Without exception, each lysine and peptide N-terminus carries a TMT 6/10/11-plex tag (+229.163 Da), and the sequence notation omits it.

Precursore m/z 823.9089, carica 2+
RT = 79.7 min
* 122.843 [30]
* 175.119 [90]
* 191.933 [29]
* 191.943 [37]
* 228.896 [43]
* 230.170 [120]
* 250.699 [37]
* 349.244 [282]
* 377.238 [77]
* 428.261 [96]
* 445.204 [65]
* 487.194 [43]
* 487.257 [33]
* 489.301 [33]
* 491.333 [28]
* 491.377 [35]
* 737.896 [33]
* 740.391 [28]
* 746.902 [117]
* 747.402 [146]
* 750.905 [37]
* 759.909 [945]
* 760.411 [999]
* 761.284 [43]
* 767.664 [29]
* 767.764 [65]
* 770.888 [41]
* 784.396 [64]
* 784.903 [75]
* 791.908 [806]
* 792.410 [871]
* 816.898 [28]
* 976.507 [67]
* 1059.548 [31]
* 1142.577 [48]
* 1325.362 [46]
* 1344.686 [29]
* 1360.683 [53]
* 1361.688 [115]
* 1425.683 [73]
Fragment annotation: 175.119 -> y1; 976.507 -> y10; 377.238 -> b1; 445.204 -> y4-17; 1059.548 -> y11-64; 349.244 -> a1; 791.908 -> prec-64^2; 230.170 -> intact tag; 792.410 -> prec-64^2 iso1
Proposed peptide: FM[Oxidation]M[Oxidation]GSLGTVTGER
Estimated confidence: 90%
Elemental formula: C66[13C]4H116N17[15N]O23S2 | Matched intensity: 41% | Backbone bonds with an ion: 3 of 12 | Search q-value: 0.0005 | Species: Lacticaseibacillus rhamnosus | Order not fixed by the main ion series: G4-E12

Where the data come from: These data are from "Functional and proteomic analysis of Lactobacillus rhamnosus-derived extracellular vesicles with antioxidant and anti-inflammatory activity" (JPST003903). The sample derives from Lacticaseibacillus rhamnosus. Sample details: strain: BS-Pro-8 (KCTC 15876BP); material: bacterial vesicles (extracellular vesicles and cell-derived vesicles, pooled); method: TMT 6-plex, nano-LC C18, Orbitrap Exploris 480; tmt channels: extracellular vesicles and cell-derived vesicles. The enzyme used for digestion was trypsin. Fragmented by HCD.